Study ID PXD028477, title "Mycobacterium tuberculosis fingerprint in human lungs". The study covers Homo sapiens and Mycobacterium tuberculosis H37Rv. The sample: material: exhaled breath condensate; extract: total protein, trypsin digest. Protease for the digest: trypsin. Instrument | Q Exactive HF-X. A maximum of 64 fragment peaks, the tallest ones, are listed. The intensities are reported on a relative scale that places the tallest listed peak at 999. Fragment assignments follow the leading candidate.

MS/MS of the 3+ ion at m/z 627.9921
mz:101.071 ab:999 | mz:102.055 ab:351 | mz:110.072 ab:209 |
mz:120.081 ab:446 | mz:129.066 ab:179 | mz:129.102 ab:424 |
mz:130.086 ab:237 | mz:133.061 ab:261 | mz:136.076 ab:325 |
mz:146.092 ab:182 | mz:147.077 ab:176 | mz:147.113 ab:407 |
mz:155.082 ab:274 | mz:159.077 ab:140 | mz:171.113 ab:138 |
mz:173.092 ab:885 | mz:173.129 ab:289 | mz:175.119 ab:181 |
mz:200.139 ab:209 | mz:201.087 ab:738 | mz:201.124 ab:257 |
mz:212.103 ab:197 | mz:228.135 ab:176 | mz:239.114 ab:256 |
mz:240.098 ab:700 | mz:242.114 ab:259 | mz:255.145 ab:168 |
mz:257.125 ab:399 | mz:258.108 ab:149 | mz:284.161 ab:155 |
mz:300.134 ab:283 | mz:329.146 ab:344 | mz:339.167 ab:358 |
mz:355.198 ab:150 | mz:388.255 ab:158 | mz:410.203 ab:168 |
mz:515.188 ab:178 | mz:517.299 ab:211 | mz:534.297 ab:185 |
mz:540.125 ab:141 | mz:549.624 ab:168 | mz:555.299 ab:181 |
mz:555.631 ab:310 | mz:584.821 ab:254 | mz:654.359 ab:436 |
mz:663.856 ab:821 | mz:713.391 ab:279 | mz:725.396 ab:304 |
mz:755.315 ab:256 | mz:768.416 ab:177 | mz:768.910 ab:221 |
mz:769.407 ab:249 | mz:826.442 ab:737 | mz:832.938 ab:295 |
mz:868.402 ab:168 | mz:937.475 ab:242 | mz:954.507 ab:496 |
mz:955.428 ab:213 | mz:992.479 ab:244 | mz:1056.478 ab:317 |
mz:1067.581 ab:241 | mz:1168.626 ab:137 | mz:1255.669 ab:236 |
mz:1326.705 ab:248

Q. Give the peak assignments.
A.
y1	147.113
y3	388.255
y4	517.299
y5	654.359
y6	725.396
y7	826.442
y8	954.507
y9	1067.581
y9++	534.297
y10	1168.626
y10++	584.821
y11	1255.669
y12	1326.705
y12++	663.856
y13++	713.391
b2	201.087
b3	329.146
y1-H2O	129.102
y1-NH3	130.086
y8-NH3	937.475
y14-H2O++	768.416
y14-NH3++	768.910
y15-NH3++	832.938
a2	173.092
internal-AS	159.077
internal-VA	171.113
internal-QV-CO	200.139
internal-QV	228.135
internal-EQ-H2O	240.098
internal-QQ	257.125
internal-EQ	258.108
imm(Q)	101.071
imm(E)	102.055
imm(H)	110.072
y14-NH3++ iso1	769.407

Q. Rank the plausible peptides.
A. AEQQVASTLQTAHEQLK
Confidence in the match: 99%